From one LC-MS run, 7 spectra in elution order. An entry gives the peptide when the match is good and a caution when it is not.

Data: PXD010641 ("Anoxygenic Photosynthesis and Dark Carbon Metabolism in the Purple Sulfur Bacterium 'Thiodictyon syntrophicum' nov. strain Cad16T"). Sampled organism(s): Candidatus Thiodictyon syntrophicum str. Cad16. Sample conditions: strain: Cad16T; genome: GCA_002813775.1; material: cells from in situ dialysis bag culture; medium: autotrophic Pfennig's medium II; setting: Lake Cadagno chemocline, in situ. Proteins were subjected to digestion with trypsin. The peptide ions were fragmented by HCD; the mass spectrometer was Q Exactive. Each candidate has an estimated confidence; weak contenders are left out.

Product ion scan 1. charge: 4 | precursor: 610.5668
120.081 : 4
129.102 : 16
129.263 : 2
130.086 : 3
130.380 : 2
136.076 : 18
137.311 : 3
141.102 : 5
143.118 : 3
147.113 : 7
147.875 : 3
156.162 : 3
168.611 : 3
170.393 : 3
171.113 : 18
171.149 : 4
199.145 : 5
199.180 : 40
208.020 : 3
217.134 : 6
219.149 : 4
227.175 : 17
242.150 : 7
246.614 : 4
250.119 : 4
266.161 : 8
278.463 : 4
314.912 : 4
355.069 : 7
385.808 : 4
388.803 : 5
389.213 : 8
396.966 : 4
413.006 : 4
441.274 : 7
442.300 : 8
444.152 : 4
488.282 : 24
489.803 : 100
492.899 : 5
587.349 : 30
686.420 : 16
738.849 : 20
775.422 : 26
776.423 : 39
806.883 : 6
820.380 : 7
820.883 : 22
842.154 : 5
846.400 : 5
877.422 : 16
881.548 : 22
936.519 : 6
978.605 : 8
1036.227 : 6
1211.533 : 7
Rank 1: HKPQYTPHVDTGDYIVVVNAGK isolated at M+1
Certainty: good
Could also be: none
Formula: C110H168N30O33 | Source protein: Large ribosomal subunit protein uL13 (rplM, A0A2K8UEU0) | Neutral mass: 2438.238 Da (M+1 peak) | Stretches of unproven order: H1-K2, P3-D13, N19-G21
What each peak is: y1 147.113, y4 389.213, y5 488.282, y6 587.349, y7 686.420, b2 266.161, b13++ 738.849, b13+++ 492.899, b14++ 820.380, y1-H2O 129.102, y1-NH3 130.086, imm(Y) 136.076, b14++ isotope 820.883

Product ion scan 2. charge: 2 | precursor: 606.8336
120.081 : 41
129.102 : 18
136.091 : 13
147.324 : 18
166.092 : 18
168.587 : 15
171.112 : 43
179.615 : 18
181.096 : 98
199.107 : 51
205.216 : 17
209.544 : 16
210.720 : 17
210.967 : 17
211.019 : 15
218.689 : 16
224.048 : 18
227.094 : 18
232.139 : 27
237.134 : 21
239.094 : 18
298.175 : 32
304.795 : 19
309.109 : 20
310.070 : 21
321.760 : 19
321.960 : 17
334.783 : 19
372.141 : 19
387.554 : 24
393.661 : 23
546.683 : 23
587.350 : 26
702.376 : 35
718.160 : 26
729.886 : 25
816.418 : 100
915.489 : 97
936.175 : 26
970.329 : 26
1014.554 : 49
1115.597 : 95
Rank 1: PTVVNDLIEGR
Certainty: firm
Could also be: none
Formula: C52H89N15O18 | Source protein: Acetyl-coenzyme A synthetase (acsA, A0A2K8UFN0) | Neutral mass: 1211.653 Da | Stretches of unproven order: L7-E9, G10-R11
What each peak is: y2 232.139, y5 587.350, y6 702.376, y7 816.418, y8 915.489, y9 1014.554, y10 1115.597, b2 199.107, b3 298.175, b2-H2O 181.096, a2 171.112

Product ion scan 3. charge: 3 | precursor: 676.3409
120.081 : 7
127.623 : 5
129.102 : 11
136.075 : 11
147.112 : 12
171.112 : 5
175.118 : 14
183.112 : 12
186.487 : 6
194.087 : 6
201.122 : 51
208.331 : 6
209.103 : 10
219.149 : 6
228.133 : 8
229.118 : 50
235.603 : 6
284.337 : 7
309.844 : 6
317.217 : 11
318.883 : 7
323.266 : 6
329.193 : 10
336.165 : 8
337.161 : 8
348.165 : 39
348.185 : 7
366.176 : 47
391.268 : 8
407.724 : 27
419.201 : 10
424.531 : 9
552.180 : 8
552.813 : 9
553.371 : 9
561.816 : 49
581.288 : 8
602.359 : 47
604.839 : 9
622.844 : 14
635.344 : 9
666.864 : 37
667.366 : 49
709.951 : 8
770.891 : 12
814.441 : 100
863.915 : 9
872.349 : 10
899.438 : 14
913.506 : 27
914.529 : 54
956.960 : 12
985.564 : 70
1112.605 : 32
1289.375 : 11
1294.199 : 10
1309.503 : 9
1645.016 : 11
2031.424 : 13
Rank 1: IDAADYQHAQVPDAAALTR isolated at M+1
Certainty: firm
Could also be: none
Formula: C87H136N26O30 | Source protein: Tail-specific protease (THSYN_23220, A0A2K8UDK7) | Neutral mass: 2026.001 Da (M+1 peak) | Stretches of unproven order: A4-D5, Y6-H8, A9-Q10, P12-D13, A14-T18
What each peak is: y1 175.118, y6 602.359, y8 814.441, y8++ 407.724, y9 913.506, y11 1112.605, y14++ 770.891, y16++ 863.915, y17++ 899.438, y18++ 956.960, b2 229.118, a2 201.122, int. QHA 337.161, imm(Y) 136.075

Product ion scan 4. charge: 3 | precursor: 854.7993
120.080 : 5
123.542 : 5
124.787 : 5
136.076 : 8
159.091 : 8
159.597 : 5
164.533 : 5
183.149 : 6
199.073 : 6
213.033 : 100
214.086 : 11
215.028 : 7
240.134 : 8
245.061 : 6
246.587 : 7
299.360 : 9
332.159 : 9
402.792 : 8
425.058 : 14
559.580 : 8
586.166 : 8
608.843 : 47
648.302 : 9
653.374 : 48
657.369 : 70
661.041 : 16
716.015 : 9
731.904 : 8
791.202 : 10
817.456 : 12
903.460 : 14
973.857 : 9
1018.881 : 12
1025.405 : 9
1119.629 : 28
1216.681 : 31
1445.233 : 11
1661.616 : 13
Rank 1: APAAPAVAPAPAYTPPPAQAVPAAAPAR
Certainty: tentative
Could also be: none
Neutral mass: 2561.376 Da
What each peak is: y7 653.374, y12 1119.629, y13 1216.681, y13++ 608.843, y14++ 657.369, b3 240.134, b10 817.456, int. PAY 332.159, imm(Y) 136.076

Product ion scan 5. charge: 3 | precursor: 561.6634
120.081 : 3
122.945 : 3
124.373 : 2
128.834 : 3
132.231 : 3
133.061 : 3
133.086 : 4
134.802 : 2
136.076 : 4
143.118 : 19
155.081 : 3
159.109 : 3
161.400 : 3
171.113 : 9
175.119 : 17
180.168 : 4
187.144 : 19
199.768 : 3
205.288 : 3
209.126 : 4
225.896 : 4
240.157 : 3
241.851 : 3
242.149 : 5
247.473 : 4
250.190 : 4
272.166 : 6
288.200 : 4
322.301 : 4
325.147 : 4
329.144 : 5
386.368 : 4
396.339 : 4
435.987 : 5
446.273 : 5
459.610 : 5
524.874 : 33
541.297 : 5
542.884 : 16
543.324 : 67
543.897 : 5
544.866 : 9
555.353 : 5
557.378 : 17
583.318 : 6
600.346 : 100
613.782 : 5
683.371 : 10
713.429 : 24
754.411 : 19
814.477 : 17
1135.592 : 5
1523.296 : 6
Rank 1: AVIQEAAALTIGPSALR isolated at M+2
Certainty: firm
Could also be: none
Formula: C74H129N21O23 | Source protein: CrtC (crtC, G5CKL3) | Neutral mass: 1681.968 Da (M+2 peak) | Stretches of unproven order: A1-V2, I3-E5, S14-A15
What each peak is: y1 175.119, y2 288.200, y4 446.273, y5 543.324, y5++ 272.166, y6 600.346, y7 713.429, y8 814.477, b2 171.113, b5 541.297, b7 683.371, b8 754.411, y6-NH3 583.318, a2 143.118, int. GP 155.081, int. IQ 242.149, int. QEA 329.144

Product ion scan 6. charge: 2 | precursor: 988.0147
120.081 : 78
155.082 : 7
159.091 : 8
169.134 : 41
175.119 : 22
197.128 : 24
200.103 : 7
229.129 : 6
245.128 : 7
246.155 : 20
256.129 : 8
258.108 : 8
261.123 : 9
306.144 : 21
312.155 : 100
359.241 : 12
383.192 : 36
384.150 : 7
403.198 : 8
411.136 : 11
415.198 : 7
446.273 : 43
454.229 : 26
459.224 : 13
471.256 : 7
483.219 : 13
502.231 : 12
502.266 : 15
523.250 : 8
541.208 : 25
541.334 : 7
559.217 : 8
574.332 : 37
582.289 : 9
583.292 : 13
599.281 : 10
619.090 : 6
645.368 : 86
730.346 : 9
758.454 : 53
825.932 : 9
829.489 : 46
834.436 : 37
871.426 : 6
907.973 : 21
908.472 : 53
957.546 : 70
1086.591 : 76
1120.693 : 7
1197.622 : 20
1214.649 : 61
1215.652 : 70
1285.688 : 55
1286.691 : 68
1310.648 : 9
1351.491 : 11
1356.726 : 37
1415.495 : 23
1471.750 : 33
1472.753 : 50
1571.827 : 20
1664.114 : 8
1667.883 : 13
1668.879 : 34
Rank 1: SAFPVDAAQEQALAQSLAR isolated at M+2
Certainty: firm
Could also be: none
Formula: C85H137N25O29 | Source protein: ATP synthase subunit delta (atpH, A0A2K8UG71) | Neutral mass: 1974.015 Da (M+2 peak) | Stretches of unproven order: S1-A2
What each peak is: y1 175.119, y2 246.155, y3 359.241, y4 446.273, y5 574.332, y6 645.368, y7 758.454, y8 829.489, y9 957.546, y10 1086.591, y11 1214.649, y12 1285.688, y13 1356.726, y14 1471.750, y16 1667.883, y16++ 834.436, y17++ 907.973, b3 306.144, b4 403.198, b5 502.266, y2-NH3 229.129, y11-NH3 1197.622, y16-NH3++ 825.932, b6-H2O 599.281, b13-H2O 1310.648, int. PV-CO 169.134, int. PV 197.128, int. AQ 200.103, int. FP 245.128, int. QE 258.108, int. PVD 312.155, int. PVDA 383.192, int. PVDAA 454.229, int. FPVD 459.224, int. PVDAAQ 582.289, imm(F) 120.081, int. PVDAAQ isotope 583.292, y17++ isotope 908.472, y11 isotope 1215.652, y12 isotope 1286.691, y14 isotope 1472.753, y16 isotope 1668.879

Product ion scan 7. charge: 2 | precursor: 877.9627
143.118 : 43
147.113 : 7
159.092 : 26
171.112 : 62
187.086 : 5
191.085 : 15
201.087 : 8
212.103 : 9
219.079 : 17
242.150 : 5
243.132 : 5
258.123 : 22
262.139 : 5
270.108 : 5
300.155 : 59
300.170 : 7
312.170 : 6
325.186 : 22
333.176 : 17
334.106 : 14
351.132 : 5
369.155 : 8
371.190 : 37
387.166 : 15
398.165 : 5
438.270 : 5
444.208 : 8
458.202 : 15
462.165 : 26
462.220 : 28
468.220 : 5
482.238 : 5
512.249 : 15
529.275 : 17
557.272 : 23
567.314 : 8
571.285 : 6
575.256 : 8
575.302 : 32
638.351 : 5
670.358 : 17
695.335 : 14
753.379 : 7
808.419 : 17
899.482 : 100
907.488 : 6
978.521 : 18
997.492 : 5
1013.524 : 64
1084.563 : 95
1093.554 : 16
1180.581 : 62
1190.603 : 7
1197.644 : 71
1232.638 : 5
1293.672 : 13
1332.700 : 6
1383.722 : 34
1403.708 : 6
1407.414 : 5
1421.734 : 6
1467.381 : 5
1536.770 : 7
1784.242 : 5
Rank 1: AVEAWLANPNLLEADK isolated at M+1
Certainty: firm
Could also be: none
Formula: C79H124N20O25 | Source protein: Aconitate hydratase B (THSYN_10410, A0A2K8U8E1) | Neutral mass: 1753.911 Da (M+1 peak) | Stretches of unproven order: A1-V2, P9-L11
What each peak is: y1 147.113, y2 262.139, y3 333.176, y4 462.220, y5 575.302, y8 899.482, y9 1013.524, y10 1084.563, y11 1197.644, y12 1383.722, b2 171.112, b3 300.155, b4 371.190, b5 557.272, b6 670.358, b13 1421.734, y4-H2O 444.208, a2 143.118, a5 529.275, int. EA 201.087, int. NP 212.103, int. LE 243.132, int. AW 258.123, int. WL 300.170, int. PNL 325.186, int. EAW-H2O 369.155, int. EAW 387.166, int. PNLL 438.270, int. PNLLE 567.314, int. PNLLEA 638.351, imm(W) 159.092